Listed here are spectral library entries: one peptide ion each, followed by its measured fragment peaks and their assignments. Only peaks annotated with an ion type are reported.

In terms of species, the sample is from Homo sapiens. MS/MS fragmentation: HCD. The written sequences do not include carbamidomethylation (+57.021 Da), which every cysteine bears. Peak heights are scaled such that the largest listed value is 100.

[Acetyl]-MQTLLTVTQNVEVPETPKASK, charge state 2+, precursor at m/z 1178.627
174.058 2 b1
212.103 3 int(QT-H2O)
226.155 2 int(PK)
230.113 2 int(QT)
234.145 3 y2
302.117 9 b2
305.182 3 y3
375.170 2 a3
385.154 28 b3-H2O
403.165 27 b3
488.255 2 a4
498.238 52 b4-H2O
512.320 2 y5-H2O
516.249 48 b4
530.330 25 y5
553.298 2 int(PETPK)
624.335 3 int(PETPKA)
629.333 26 b5
631.378 10 y6
712.370 28 b6-H2O
730.381 14 b6
760.420 1 y7
811.439 40 b7-H2O
829.451 3 b7
839.464 5 y8-H2O
857.472 100 y8
864.465 3 y16++
912.489 4 b8-H2O
921.007 3 y17++
930.498 6 b8
956.543 14 y9
977.549 1 y18++
1067.577 2 y10-H2O
1085.585 14 y10
1169.622 4 p-H2O++
1170.122 7 p-NH3++
1172.599 4 b10
1184.653 6 y11
1271.668 11 b11
1298.697 11 y12
1409.730 4 y13-NH3
1426.754 7 y13
1509.794 1 y14-H2O
1510.784 2 y14-NH3
1527.802 32 y14
1609.850 1 y15-NH3
1626.872 11 y15
1710.901 2 y16-NH3
1727.920 18 y16
1841.005 9 y17
1954.088 1 y18
Conf.: 0.99

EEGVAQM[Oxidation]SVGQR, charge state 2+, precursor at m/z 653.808
175.119 36 y1
228.134 9 int(GVA)
231.097 26 a2
241.082 37 b2-H2O
259.093 22 b2
298.103 25 b3-H2O
316.114 33 b3
360.199 37 y3
387.188 12 a4
397.172 22 b4-H2O
402.195 8 y7-H2O++
415.183 6 b4
446.719 9 y8++
459.266 13 y4
468.211 10 b5-H2O
546.299 41 y5
629.336 32 y6-CH4SO
693.335 43 y6
757.394 40 y7-CH4SO
804.364 11 y7-NH3
821.394 41 y7
828.432 92 y8-CH4SO
892.431 100 y8
927.501 8 y9-CH4SO
984.521 32 y10-CH4SO
1048.521 26 y10
Conf.: 0.99

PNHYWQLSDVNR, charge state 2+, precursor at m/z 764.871
110.072 73 imm H
136.076 52 imm Y
158.093 10 y1-NH3
159.092 9 imm W
175.120 97 y1
195.079 13 b2-NH3
301.132 10 int(HY)
349.162 12 b3
388.231 40 y3
590.294 19 y5
703.369 49 y6
831.439 17 y7
1017.517 100 y8
1180.578 53 y9
Conf.: 0.99

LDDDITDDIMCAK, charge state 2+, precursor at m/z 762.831
129.102 12 y1-H2O
130.086 6 y1-NH3
133.042 6 imm C(cam)
147.113 15 y1
200.138 4 y2-H2O
201.123 61 a2
203.066 5 int(DD-CO)
204.080 6 int(CA-CO)
215.140 4 int(IT)
218.150 21 y2
229.118 75 b2
231.061 27 int(DD)
232.075 8 int(CA)
292.078 10 int(MC)
316.151 6 a3
326.135 6 b3-H2O
330.165 3 int(DIT)
332.108 44 int(TDD)
344.145 54 b3
346.088 56 int(DDD)
360.167 5 y6-H2O++
361.153 5 y3-NH3
363.116 7 int(MCA)
378.180 85 y3
431.175 8 a4
441.162 16 b4-H2O
445.193 35 int(DDIT)
459.172 77 b4
475.187 5 int(DDIM)
509.221 69 y4
622.303 32 y5
737.332 26 y6
788.338 4 b7
852.360 30 y7
935.398 5 y8-H2O
953.405 100 y8
1066.484 16 y9
1181.509 6 y10
1296.547 11 y11
1411.559 11 y12
Conf.: 0.99

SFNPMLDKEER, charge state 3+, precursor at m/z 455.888
120.081 26 imm F
175.120 13 y1
184.109 2 int(NP-CO)
201.106 13 int(PM-CO)
207.114 100 a2
212.104 5 int(NP)
217.098 3 b2-H2O
229.101 11 int(PM)
235.109 9 b2
244.130 1 int(DK)
262.119 3 int(FN)
281.155 1 y4++
304.163 26 y2
338.668 2 y5++
339.841 1 y8+++
342.186 2 int(PML)
343.145 5 int(NPM)
395.210 4 y6++
415.193 1 y3-H2O
433.206 8 y3
460.731 8 y7++
500.250 2 y8-H2O++
509.257 38 y8++
544.276 1 y4-NH3
557.272 2 y9-H2O++
557.767 6 y9-NH3++
561.301 29 y4
566.280 8 y9++
659.303 2 y5-NH3
676.328 25 y5
771.406 2 y6-H2O
772.394 2 y6-NH3
789.413 41 y6
903.429 1 y7-NH3
920.453 16 y7
1017.508 4 y8
Conf.: 0.99